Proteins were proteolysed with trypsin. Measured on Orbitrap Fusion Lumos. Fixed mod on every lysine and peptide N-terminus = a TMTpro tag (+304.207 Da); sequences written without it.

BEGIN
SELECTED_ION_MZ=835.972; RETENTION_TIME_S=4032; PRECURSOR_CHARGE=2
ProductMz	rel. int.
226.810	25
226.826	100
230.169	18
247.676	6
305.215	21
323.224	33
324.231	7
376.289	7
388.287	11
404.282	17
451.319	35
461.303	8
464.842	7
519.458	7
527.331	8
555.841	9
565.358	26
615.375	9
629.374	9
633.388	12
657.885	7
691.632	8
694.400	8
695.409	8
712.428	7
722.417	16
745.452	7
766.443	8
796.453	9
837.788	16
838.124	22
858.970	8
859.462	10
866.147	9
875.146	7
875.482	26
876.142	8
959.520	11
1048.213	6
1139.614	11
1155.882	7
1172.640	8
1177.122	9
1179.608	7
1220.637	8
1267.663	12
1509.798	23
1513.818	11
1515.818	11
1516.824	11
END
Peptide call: VGATYYFNK [very strong]
Mods: only the fixed ones
Chemical formula: C67[13C]14H121N13[15N]4O20
Intensity explained: 33%
Peak annotations:
305.215 → intact tag
376.289 → a1+
404.282 → b1+
451.319 → y1+
461.303 → b2+
565.358 → y2+
615.375 → b4-H2O+
633.388 → b4+
695.409 → y3-NH3+
712.428 → y3+
796.453 → b5+
875.482 → y4+
959.520 → b6+
1139.614 → y6+
1220.637 → b8+
1267.663 → y8+